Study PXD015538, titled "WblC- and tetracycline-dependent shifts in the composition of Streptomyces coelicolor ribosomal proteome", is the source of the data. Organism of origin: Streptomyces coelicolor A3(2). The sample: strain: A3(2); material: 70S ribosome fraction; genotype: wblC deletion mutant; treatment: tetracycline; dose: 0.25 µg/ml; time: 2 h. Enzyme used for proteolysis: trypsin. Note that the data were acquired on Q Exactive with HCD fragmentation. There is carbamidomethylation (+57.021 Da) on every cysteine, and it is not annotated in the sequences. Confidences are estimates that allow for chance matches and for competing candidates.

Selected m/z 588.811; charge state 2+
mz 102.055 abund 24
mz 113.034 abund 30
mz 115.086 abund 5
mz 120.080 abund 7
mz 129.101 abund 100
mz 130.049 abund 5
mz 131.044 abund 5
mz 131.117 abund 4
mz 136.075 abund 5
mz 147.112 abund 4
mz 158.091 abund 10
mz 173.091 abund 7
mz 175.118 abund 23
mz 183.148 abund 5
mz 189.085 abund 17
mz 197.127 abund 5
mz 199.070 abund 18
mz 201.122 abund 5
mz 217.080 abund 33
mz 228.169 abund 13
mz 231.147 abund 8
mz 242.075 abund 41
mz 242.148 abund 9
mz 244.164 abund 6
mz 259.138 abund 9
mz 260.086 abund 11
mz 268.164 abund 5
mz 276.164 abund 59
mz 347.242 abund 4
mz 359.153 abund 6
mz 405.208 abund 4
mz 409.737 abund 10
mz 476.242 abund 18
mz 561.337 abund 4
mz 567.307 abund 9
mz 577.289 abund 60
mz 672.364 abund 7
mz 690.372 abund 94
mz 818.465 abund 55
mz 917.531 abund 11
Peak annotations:
imm(E): 102.055
b1: 131.044
y1-NH3: 158.091
int TA: 173.091
y1: 175.118
int VK: 228.169
b2-H2O: 242.075
y2-NH3: 259.138
b2: 260.086
y2: 276.164
b3: 359.153
y3: 405.208
y7++: 409.737
y4: 476.242
y5: 577.289
y6-H2O: 672.364
y6: 690.372
y7: 818.465
y8: 917.531
Sequences that fit: {"[+43.0058]-SEVKLTAETR": 0.90}
Cleavages seen: 9 of 9 | Protein: Large ribosomal subunit protein bL25 (rplY, Q9K3T9)